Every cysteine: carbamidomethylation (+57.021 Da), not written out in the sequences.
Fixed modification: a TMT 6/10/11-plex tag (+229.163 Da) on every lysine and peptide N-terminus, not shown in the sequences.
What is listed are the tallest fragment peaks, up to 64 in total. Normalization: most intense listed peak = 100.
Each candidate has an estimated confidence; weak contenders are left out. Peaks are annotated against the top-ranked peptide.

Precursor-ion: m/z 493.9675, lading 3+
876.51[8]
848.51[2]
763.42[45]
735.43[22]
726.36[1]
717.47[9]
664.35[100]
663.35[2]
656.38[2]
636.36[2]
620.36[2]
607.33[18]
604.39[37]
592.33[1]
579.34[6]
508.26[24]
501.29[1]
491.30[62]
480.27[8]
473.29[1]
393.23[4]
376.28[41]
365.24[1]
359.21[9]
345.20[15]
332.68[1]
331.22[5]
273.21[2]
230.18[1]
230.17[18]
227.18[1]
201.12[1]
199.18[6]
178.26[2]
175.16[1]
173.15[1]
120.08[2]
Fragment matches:
ion	m/z
y1	376.28
y2	491.30
y3	604.39
y4	717.47
b1	345.20
b2	508.26
b3	607.33
b4	664.35
b5	763.42
b6	876.51
y2-H2O	473.29
a2	480.27
a3	579.34
a4	636.36
a5	735.43
a6	848.51
int(LL-CO)	199.18
int(LL)	227.18
whole tag	230.17
ID: DYVGVLLDK
Assignment confidence: confident, 99%
Mods: only the fixed ones
Calculated monoisotopic mass: 1478.8750 Da
Intensity explained: 91%
Bond coverage: 8 of 8
Protein: Flagellar protein FlaG protein (Dhaf_4190, B8FTV5)
Observed mass: 1478.881 Da
Order not fixed by the main ion series: none

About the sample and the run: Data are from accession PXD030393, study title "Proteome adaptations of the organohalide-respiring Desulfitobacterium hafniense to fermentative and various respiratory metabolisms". Taxon: Desulfitobacterium hafniense DCB-2. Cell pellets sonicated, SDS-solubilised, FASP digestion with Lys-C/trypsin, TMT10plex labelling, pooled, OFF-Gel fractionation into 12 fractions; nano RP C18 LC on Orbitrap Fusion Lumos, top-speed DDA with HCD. Recorded for this sample: strain: DCB-2; material: cells; extract: OFF-Gel peptide fraction; fraction: 01. Digest: trypsin. Spectra were recorded on Orbitrap Fusion Lumos using HCD fragmentation.